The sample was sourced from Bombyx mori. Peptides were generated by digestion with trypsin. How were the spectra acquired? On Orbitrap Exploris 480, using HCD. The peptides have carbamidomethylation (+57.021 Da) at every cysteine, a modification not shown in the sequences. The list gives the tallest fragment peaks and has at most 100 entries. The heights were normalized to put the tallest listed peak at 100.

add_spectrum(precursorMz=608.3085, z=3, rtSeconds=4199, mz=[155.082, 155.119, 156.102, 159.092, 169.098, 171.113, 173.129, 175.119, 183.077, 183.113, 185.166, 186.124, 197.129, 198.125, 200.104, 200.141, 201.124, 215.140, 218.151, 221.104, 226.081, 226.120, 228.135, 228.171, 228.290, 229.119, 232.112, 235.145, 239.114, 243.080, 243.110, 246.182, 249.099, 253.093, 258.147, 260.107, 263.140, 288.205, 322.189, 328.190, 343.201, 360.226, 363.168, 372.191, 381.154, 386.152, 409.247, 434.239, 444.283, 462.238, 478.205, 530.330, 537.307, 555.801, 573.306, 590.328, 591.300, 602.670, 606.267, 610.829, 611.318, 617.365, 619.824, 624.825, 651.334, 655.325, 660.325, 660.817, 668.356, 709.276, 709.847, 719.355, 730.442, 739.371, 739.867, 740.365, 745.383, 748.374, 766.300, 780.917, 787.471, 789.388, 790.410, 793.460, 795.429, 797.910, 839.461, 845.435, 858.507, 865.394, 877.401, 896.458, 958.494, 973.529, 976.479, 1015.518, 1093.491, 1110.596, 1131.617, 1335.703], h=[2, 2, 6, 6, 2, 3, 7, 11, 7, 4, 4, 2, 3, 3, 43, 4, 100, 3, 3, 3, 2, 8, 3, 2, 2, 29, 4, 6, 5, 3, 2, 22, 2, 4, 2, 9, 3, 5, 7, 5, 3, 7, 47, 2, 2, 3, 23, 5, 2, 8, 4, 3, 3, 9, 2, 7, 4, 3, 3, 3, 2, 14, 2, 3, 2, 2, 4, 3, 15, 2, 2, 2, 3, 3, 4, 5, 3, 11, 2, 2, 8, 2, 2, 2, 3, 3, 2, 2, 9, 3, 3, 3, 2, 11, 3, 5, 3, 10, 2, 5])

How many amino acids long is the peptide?
Number of residues: 17.

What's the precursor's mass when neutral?
1821.904 Da, from (m/z − 1.00728) × 3.

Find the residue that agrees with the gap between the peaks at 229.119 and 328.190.
With a residue mass of 99.068, valine (V) matches the gap of 99.071.

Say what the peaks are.
- 246.18: y2+
- 360.23: y3+
- 530.33: y5+
- 617.37: y6+
- 730.44: y7+
- 787.47: y8+
- 858.51: y9+
- 973.53: y10+
- 1110.60: y11+
- 555.80: y11++
- 619.82: y12++
- 1335.70: y13+
- 668.36: y13++
- 748.37: y14++
- 797.91: y15++
- 229.12: b2+
- 328.19: b3+
- 1093.49: b10+
- 228.17: y2-H2O+
- 343.20: y3-NH3+
- 610.83: y12-H2O++
- 611.32: y12-NH3++
- 739.37: y14-H2O++
- 739.87: y14-NH3++
- 845.44: y16-H2O++
- 201.12: a2+
- 171.11: int. GI
- 198.13: int. PQ-CO
- 200.14: int. LN-CO
- 226.12: int. PQ
- 228.14: int. LN
- 232.11: int. VC-CO
- 253.09: int. HD
- 258.15: int. GIS
- 260.11: int. VC
- 372.19: int. SGLN
- 381.15: int. QHD
- 386.15: int. CPQ
- 478.21: int. PQHD
- 606.27: int. PQHDAG
- 740.37: y14-NH3++ M+1

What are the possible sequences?
DIVCPQHDAGISGLNVK [99%]